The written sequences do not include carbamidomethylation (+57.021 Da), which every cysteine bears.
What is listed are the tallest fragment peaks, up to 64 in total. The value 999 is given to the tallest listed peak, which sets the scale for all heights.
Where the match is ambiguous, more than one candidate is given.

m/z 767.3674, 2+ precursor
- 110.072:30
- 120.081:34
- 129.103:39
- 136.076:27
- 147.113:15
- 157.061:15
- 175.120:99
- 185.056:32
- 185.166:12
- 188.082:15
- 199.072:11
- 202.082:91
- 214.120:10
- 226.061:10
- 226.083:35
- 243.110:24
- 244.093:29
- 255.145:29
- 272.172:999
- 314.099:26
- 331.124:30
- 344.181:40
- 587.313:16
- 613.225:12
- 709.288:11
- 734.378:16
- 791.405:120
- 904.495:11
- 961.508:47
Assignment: SNENQGIGFLSDPR (confidence 99%)
Mods: none
Intensity explained: 88%
Backbone bonds with an ion: 9 of 13
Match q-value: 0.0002
Protein match: Upf1 domain-containing protein (SMACR_07821, A0A8S8ZTA6)
Protein positions: 829-842
Organism: Sordaria macrospora
Neutral mass: 1532.720 Da
Residues whose order the peaks leave open: S1-N2, N4-Q5, L10-D12
Peak assignments:
175.12 → y1
272.17 → y2
587.31 → y5
734.38 → y6
791.41 → y7
904.50 → y8
961.51 → y9
202.08 → b2
331.12 → b3
255.15 → y2-NH3
185.06 → b2-NH3
314.10 → b3-NH3
613.23 → b6-NH3
226.08 → int NE-H2O
243.11 → int NQ
244.09 → int NE
120.08 → imm(F)

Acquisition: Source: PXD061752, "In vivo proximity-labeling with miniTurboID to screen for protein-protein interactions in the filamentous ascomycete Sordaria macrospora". The sample analysed here came from Sordaria macrospora. Conditions of this sample: material: mycelium, biotin affinity-enriched proteins; medium: Biomalt maize medium. Proteins were proteolysed with trypsin. Measured on Q Exactive HF. Where isotope peaks gave a fragment's charge, it was converted to its singly charged m/z.